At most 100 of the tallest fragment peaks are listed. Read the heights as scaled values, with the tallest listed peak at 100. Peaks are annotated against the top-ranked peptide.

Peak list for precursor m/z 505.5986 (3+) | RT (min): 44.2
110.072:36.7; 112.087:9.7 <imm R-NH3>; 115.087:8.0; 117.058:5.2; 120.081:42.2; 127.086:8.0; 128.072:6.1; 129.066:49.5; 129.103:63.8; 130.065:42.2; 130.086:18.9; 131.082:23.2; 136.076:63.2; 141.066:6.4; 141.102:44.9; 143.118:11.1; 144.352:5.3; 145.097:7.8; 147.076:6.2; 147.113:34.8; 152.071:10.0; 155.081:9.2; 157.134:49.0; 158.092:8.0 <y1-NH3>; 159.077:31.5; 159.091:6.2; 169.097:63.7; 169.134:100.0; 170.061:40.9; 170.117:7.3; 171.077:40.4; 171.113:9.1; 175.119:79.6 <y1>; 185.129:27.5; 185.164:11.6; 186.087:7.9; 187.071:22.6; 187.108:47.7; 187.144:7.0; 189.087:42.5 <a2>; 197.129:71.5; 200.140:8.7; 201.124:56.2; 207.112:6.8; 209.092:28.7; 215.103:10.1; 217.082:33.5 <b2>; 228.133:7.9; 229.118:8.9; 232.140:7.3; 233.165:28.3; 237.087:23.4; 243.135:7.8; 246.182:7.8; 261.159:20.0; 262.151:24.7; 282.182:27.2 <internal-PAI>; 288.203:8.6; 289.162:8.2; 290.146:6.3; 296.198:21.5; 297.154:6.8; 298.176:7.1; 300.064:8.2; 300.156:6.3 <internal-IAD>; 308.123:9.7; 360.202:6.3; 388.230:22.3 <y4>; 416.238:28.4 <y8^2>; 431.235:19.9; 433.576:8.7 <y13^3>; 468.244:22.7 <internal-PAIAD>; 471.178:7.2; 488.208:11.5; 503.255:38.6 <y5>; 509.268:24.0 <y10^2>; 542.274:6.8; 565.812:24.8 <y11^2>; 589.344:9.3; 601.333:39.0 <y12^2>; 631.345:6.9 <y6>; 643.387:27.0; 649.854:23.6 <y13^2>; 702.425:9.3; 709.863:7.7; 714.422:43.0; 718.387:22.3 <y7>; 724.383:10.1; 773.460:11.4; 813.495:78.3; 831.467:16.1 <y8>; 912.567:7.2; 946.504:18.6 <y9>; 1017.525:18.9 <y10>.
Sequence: TDPAIADLSKDAAAR, 0.99
Mods: none
Calculated mass: 1513.7736 Da
Cleavages seen: 11 of 14
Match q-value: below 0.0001
Organism: Paracoccus denitrificans
Residues the ladder does not order: T1-D2

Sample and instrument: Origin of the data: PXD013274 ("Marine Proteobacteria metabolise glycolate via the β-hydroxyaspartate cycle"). Derived from Paracoccus denitrificans PD1222. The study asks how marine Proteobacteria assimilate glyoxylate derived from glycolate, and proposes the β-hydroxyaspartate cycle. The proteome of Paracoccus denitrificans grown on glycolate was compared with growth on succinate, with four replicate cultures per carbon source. Conditions of this sample: strain: PD1222; material: cells; time: mid-exponential phase; extract: SDS lysate, tryptic peptides (SP3). Cleaved with trypsin. Acquisition was done on Q Exactive.